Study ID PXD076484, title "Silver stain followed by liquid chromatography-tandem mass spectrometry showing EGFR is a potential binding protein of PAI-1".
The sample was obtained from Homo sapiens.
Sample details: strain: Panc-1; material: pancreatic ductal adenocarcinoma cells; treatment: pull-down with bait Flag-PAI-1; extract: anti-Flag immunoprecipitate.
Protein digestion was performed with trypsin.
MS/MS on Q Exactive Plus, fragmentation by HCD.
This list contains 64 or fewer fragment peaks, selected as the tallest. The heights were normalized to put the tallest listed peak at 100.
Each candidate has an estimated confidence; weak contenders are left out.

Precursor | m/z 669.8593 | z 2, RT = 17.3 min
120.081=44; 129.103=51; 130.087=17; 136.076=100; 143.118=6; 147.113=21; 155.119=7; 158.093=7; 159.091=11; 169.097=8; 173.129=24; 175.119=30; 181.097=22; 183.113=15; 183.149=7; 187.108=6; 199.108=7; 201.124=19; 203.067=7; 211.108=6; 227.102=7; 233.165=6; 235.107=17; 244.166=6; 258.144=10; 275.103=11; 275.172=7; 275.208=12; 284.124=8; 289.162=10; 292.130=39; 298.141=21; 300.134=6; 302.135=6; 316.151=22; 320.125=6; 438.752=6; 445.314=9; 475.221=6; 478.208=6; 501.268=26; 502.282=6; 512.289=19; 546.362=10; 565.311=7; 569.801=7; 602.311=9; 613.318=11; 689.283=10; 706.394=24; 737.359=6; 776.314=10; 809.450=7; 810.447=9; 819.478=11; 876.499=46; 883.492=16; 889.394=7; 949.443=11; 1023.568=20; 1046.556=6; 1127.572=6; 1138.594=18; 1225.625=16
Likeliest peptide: LSDFGLC(+57.02)TGLKK
How sure: high, 99%
Lower-ranked matches: none
Modified residues: carbamidomethylation on C7
Calculated mass: 1337.7013 Da
Matched intensity: 48%
Bond coverage: 10 of 11
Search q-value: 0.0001
Measured neutral mass: 1337.704 Da
Stretches of unproven order: G9-L10
Matched peaks:
y1	147.11
y2	275.21
y4	445.31
y5	546.36
y6	706.39
y7	819.48
y8	876.50
y8^2	438.75
y9	1023.57
y9^2	512.29
y10	1138.59
y10^2	569.80
y11	1225.63
y11^2	613.32
b2	201.12
b3	316.15
y1-H2O	129.10
y1-NH3	130.09
b2-H2O	183.11
b3-H2O	298.14
a2	173.13
SD internal	203.07
DFG internal	320.13
imm. F	120.08